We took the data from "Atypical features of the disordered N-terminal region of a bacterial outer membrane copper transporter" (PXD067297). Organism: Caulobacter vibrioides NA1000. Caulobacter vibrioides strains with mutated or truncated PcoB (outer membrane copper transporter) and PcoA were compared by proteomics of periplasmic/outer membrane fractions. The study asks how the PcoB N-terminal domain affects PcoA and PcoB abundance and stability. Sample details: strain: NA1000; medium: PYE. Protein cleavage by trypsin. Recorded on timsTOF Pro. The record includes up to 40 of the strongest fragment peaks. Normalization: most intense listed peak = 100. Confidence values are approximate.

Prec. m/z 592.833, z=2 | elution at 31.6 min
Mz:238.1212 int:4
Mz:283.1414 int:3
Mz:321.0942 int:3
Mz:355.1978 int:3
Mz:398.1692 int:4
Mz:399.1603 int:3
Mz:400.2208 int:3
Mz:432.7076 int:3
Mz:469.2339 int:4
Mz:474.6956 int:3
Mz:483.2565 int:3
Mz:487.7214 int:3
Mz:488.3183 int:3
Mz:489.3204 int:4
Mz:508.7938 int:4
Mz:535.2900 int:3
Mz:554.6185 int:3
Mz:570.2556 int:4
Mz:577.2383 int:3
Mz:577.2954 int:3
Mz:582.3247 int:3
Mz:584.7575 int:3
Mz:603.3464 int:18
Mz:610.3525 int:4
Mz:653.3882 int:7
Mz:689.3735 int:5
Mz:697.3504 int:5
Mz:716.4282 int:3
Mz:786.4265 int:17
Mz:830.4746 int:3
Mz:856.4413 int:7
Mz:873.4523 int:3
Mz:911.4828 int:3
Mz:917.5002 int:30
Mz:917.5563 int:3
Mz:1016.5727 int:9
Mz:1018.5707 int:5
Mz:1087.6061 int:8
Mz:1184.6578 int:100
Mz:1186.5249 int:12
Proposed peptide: PAVSNLDLTVR
Confidence: 0.99
Modified residues: none
Theoretical neutral mass: 1183.6561 Da
Intensity explained: 62%
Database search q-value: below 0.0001
Protein match: ABC transporter ATP-binding protein (CCNA_00881, A0A0H3C816)
Location: 21-31
Organism: Caulobacter vibrioides
Observed mass: 1183.651 Da
Residues whose order the peaks leave open: L8-T9, V10-R11
Assigned peaks:
1184.6578 parent
917.5002 y8
603.3464 y5
1016.5727 y9
1087.6061 y10
697.3504 b7
508.7938 y9 2+
355.1978 b4
830.4746 y7
716.4282 y6
911.4828 b9
582.3247 b6
488.3183 y4